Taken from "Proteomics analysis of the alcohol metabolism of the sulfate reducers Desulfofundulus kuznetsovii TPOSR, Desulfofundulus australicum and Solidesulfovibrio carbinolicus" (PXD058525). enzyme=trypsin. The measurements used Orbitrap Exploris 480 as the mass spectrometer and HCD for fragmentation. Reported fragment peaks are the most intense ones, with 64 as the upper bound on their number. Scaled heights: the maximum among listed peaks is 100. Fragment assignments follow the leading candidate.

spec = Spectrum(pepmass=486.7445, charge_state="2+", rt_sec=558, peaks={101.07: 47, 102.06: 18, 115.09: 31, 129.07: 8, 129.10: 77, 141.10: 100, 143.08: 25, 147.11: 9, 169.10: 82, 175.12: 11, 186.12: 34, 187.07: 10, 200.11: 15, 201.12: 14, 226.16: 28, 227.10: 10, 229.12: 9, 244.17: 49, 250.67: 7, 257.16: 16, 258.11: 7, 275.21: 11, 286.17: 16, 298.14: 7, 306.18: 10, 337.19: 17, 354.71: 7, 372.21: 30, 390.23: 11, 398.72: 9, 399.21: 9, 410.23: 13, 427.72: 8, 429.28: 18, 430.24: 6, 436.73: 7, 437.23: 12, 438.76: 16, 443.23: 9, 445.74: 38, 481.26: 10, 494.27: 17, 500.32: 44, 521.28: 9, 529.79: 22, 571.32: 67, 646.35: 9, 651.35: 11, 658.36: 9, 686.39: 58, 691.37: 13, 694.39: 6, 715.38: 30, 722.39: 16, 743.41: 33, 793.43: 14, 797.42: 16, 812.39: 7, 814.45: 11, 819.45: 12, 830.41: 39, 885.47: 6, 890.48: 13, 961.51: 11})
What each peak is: 102.06 -> E immonium; 115.09 -> a2; 143.08 -> b2; 175.12 -> y1; 258.11 -> b3; 286.17 -> y5^2+; 571.32 -> y5; 658.36 -> y6; 715.38 -> y7; 812.39 -> y8-18; 830.41 -> y8
Likeliest peptide: AADGSPVAER [very high]
Molecular formula: C39H65N13O16
Share of listed intensity explained: 19%
From protein: Phosphoenolpyruvate synthase (C3Y92_03290, A0A4P6HMJ4)
Location: 547-556
Observed mass: 971.474 Da
Order not shown by the fragments: P6-E9